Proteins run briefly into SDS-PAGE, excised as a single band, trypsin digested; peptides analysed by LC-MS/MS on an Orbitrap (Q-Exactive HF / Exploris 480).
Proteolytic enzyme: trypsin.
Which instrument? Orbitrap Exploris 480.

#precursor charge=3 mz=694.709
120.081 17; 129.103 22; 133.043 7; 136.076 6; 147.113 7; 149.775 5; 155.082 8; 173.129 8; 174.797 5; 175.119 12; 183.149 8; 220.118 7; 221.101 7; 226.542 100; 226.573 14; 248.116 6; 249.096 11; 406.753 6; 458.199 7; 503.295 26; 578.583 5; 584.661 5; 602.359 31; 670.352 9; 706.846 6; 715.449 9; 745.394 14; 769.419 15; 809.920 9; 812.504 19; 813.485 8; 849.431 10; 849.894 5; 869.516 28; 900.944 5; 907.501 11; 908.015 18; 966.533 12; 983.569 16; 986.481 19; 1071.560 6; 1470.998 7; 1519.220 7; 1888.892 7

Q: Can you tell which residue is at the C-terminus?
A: Arginine, R.

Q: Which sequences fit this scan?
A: EGDRIVVC(cam)GLNGPIVTQVR - firm, 99%

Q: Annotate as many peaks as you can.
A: 133.043: immonium C(cam); 175.119: y_1; 406.753: y_7²⁺; 458.199: b_4; 503.295: y_4; 602.359: y_5; 670.352: b_6; 715.449: y_6; 769.419: b_7; 812.504: y_7; 869.516: y_8; 966.533: y_9-NH3; 983.569: y_9; 986.481: b_9

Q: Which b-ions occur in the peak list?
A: b4, b6, b7 and b9.

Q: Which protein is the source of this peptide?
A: Eukaryotic translation initiation factor 5B (FOMPIDRAFT_1038351, S8DXM8, Fomitopsis schrenkii), residues 883 to 901.

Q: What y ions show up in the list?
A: y1, y4, y5, y6, y7, y8 and y9.

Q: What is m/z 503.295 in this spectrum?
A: The identity of the m/z 503.295 peak is y_4: the last 4 residues (TQVR), charge 1+.